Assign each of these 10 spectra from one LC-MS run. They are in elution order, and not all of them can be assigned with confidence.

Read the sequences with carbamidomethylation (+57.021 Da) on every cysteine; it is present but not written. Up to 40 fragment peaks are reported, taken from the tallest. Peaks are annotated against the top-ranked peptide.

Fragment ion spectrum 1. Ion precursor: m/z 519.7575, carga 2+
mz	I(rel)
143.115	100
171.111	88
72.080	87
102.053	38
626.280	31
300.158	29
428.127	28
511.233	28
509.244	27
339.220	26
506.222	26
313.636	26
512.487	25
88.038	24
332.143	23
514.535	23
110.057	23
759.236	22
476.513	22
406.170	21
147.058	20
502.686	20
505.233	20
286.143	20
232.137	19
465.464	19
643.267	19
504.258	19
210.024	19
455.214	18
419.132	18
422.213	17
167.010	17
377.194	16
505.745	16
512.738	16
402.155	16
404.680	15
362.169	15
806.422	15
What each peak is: y6 = 626.280, b2 +VA = 171.111, b3 +E = 300.158, imm. V = 72.080
Sequences that fit:
  VAEIVTDGVN with a sodium ion in place of a proton (+21.982 Da); the site is not settled (prob. 25%)
  anything else (prob. 75%)

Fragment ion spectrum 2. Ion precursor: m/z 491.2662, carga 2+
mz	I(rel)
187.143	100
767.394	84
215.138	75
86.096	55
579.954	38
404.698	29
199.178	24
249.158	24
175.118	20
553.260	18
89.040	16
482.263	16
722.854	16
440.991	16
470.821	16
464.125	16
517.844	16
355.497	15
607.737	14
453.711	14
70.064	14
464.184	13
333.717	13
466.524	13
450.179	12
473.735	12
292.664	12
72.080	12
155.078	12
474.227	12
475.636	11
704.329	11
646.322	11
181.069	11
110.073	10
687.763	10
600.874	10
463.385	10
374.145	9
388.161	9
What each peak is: none
Sequences that fit: unassigned

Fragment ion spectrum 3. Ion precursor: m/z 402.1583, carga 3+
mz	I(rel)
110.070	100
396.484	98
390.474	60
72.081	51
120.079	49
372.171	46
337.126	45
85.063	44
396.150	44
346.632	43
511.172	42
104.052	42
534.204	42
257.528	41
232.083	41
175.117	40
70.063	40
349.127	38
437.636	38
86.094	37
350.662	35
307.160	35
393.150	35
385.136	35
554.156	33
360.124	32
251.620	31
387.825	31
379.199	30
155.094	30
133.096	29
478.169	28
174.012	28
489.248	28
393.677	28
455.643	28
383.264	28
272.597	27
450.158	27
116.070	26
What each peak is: none
Sequences that fit: none found

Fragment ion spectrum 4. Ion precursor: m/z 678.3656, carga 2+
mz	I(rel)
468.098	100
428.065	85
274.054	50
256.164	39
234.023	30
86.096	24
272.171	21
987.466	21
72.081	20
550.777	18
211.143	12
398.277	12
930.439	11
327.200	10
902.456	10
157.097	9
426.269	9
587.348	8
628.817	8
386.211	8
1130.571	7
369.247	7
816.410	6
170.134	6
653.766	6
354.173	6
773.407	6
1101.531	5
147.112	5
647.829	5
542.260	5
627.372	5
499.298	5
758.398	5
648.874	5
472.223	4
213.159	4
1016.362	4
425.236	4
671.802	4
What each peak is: y2 +PR = 272.171, y3 +N = 386.211, y4 +I = 499.298, y6 +CV = 758.398, y8 +N[Deamidated]G = 930.439, y9 +G = 987.466, y10++ +L = 550.777, y12++ +GV = 628.817, b2 +VG = 157.097, b3 +V = 256.164, b4 +L = 369.247, b5 +G = 426.269, y10-NH3++ = 542.260, a5 = 398.277, internal VIN = 327.200, imm. V = 72.081, imm. L/I = 86.096
Sequences that fit:
  VGVLGN[Deamidated]GCVINPR (prob. 75%)
  anything else (prob. 25%)

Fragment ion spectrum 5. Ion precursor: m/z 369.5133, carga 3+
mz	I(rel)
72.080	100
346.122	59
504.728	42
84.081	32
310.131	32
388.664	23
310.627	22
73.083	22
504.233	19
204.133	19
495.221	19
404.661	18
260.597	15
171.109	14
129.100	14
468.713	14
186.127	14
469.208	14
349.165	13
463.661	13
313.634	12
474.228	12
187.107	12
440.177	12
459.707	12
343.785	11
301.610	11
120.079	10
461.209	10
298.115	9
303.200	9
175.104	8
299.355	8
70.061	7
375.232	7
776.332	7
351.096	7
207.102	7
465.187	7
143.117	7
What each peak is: y2 +GK = 204.133, y3 +V = 303.200, y8++ = 468.713, y9++ +A = 504.233, y2-NH3 = 187.107, y8-H2O++ = 459.707, y9-H2O++ = 495.221, a2 = 143.117, imm. V = 72.080, imm. K-NH3 = 84.081, imm. F = 120.079, imm. V 13C = 73.083
Sequences that fit:
  VAFGYDIVGK with a calcium ion in place of two protons (+37.947 Da) (unlocalised) (prob. 40%)
  anything else (prob. 60%)

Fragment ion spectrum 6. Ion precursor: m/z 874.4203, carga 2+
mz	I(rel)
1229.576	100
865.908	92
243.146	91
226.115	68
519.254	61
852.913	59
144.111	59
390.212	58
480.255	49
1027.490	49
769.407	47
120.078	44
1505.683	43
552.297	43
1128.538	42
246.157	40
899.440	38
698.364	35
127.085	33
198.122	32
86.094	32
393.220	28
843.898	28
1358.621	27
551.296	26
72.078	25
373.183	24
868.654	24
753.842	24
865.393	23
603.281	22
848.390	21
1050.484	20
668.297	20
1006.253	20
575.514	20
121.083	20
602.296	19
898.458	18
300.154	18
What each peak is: y2 +AR = 246.157, y3 +F = 393.220, y4 +S = 480.255, y5 +A = 551.296, y6 +F = 698.364, y7 +A = 769.407, y8 +E = 898.458, y9 +E = 1027.490, y10 +T = 1128.538, y11 +T = 1229.576, y12 +E = 1358.621, y13 +F = 1505.683, b2 +K[Carbamyl]A = 243.146, b3 +F = 390.212, b4 +E = 519.254, b9 = 1050.484, b2-NH3 = 226.115, b3-NH3 = 373.183, b5-H2O = 602.296, b5-NH3 = 603.281, a1 = 144.111, precursor-NH3++ = 865.908, imm. F = 120.078
Sequences that fit:
  K[Carbamyl]AFETTEEAFASFAR (prob. 50%)
  [Carbamyl]-KAFETTEEAFASFAR (prob. 40%)
The fragments leave the site open.

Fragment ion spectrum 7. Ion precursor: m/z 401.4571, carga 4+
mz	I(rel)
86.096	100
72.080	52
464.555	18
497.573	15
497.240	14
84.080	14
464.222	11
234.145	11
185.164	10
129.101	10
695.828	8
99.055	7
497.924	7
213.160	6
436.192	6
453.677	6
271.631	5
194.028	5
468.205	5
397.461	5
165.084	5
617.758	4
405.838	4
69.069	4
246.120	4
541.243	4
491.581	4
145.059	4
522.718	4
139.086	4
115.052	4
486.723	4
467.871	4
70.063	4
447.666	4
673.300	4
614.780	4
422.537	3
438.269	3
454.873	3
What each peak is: none
Sequences that fit: not identified

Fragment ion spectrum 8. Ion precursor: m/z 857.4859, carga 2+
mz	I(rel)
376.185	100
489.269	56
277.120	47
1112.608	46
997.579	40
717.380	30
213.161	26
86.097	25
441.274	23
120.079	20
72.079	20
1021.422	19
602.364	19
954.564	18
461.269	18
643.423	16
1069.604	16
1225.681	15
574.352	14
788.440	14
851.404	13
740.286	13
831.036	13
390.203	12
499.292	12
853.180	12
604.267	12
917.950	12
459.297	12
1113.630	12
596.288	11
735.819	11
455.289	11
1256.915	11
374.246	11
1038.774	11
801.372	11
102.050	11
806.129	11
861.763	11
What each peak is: y3 +LK[Carbamyl]R = 459.297, y5 +LA = 643.423, y9 = 997.579, y9++ = 499.292, y10 +D = 1112.608, y11 +I = 1225.681, b2 +FE = 277.120, b3 +V = 376.185, b4 +L = 489.269, b5 +I = 602.364, b6 +D = 717.380, internal VL = 213.161, internal EVLI = 455.289, imm. V = 72.079, imm. L/I = 86.097, imm. F = 120.079
Sequences that fit:
  FEVLIDPDAALALK[Carbamyl]R (prob. 90%)

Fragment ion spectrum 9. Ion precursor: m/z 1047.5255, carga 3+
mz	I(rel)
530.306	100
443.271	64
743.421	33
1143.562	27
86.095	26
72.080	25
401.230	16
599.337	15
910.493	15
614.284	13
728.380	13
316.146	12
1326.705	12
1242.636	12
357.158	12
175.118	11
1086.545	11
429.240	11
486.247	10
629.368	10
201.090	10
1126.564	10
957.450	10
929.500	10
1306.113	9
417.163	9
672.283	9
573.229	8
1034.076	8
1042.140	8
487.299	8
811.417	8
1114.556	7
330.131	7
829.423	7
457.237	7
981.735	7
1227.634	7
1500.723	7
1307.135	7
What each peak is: y1 +R = 175.118, y3 +PK[Carbamyl] = 443.271, y4 +S = 530.306, y5 +V = 629.368, y6 +N = 743.421, y9 +DDI = 1086.545, y10 +G = 1143.562, y11 +V = 1242.636, y13 +EE = 1500.723, y18++ = 957.450, b3 +LSD = 316.146, b5 +IG = 486.247, b6 +I = 599.337, b7 +E = 728.380, b8 +T = 829.423, b11 +VAD = 1114.556, b12 +L = 1227.634, b13 +V = 1326.705, b8-H2O = 811.417, b9-H2O = 910.493, imm. V = 72.080, imm. L/I = 86.095
Sequences that fit:
  LSDIGIETVADLVGADAEEVGDDINVSPK[Carbamyl]R (prob. 90%)

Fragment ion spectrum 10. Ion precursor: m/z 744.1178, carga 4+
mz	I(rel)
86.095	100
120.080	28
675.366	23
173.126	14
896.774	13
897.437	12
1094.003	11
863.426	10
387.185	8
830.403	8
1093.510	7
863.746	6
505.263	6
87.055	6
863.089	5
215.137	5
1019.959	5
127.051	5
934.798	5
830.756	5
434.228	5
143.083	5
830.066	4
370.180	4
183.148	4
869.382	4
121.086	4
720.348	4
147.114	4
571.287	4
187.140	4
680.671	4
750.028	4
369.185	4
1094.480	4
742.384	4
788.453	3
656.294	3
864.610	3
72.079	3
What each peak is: y1 +K = 147.114, y4 +TGE = 434.228, y5 +A = 505.263, y7 +GL = 675.366, y8 +I = 788.453, y22+++ = 830.066, y23+++ +V = 863.089, y24+++ +T = 896.774, b4 = 387.185, b18++ = 1019.959, b19++ +F = 1093.510, internal IT = 215.137, imm. V = 72.079, imm. L/I = 86.095, imm. N = 87.055, imm. F = 120.080, y22+++ 13C = 830.403, y23+++ 13C = 863.426, b19++ 13C = 1094.003
Sequences that fit:
  GDITVELFEDKVPNTVENFIGLATGEK + a calcium ion in place of two protons (+37.947 Da) (site open) (prob. 40%)
  anything else (prob. 60%)

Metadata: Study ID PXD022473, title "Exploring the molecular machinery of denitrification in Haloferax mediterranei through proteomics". Sample organism: Haloferax mediterranei ATCC 33500. The sample: strain: R-4 (ATCC 33500); material: membrane fraction (detergent micelles); genotype: wild type; treatment: anaerobic with 50 mM nitrate (denitrifying); time: 6 days anaerobic incubation; medium: 20% salt water with 0.5% yeast extract; extract: Triton X-100 solubilised membrane proteins; method: reversed-phase peptide LC, positive ESI QTOF, Auto MS/MS. The proteins underwent trypsin digestion. Fragmented by CID.